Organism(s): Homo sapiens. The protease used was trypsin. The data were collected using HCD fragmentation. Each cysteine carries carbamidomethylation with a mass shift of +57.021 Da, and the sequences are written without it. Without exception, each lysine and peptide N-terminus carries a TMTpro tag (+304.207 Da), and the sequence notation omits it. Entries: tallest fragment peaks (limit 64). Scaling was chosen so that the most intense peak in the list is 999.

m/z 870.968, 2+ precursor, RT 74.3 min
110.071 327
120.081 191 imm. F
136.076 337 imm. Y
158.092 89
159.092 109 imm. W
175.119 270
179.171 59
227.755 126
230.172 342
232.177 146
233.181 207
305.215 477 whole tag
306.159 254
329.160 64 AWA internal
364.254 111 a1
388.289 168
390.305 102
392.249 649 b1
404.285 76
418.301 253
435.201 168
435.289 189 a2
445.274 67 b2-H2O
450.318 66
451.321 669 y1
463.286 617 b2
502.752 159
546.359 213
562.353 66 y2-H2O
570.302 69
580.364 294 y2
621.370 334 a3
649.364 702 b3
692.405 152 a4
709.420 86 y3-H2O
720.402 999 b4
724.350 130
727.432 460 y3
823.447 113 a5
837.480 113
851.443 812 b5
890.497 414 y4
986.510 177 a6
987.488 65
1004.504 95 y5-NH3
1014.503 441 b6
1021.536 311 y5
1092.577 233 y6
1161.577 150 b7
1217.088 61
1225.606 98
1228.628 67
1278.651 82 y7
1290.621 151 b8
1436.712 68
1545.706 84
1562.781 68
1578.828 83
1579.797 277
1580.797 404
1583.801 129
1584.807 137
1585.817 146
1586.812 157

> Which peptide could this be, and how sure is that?
SAWAMYFEK, very strong

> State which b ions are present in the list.
b1, b2, b3, b4, b5, b6, b7 and b8.